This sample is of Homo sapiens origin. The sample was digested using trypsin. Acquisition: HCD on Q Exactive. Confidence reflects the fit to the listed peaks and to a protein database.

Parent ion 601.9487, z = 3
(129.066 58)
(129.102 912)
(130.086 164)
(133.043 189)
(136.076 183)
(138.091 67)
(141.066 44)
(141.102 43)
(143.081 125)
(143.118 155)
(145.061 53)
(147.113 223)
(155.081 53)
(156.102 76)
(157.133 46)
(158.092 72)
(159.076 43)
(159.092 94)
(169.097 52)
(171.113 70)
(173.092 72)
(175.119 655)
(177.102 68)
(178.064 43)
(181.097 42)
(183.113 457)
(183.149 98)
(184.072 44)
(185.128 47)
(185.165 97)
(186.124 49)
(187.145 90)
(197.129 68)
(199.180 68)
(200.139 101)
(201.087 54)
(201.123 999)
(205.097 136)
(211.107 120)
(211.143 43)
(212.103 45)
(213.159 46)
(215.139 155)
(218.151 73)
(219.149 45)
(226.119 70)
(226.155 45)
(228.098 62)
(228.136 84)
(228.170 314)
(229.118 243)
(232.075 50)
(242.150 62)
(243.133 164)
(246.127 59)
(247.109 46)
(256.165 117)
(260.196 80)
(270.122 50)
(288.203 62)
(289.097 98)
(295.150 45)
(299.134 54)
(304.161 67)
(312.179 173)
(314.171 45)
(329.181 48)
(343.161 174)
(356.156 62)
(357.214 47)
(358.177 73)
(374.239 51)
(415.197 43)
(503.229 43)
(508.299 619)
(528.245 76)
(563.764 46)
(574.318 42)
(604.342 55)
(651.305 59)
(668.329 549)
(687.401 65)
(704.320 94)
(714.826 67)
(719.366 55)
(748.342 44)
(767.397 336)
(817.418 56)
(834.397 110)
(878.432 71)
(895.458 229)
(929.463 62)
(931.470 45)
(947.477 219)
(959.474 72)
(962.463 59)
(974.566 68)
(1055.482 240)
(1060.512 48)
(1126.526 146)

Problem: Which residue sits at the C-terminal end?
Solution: Arginine (R)

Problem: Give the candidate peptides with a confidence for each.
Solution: EVFGSGTAC[+57.0215]QVC[+57.0215]PVHR (confidence 0.99)

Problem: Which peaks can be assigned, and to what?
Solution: 133.043 (imm. C(cam)) | 158.092 (y1-NH3) | 175.119 (y1) | 201.123 (a2) | 211.107 (b2-H2O) | 229.118 (b2) | 295.150 (y2-NH3) | 312.179 (y2) | 358.177 (b3-H2O) | 415.197 (b4-H2O) | 508.299 (y4) | 528.245 (y8++) | 563.764 (y9++) | 651.305 (y5-NH3) | 668.329 (y5) | 714.826 (y13++) | 767.397 (y6) | 878.432 (y7-NH3) | 895.458 (y7) | 1055.482 (y8) | 1126.526 (y9)

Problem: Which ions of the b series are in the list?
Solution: b2.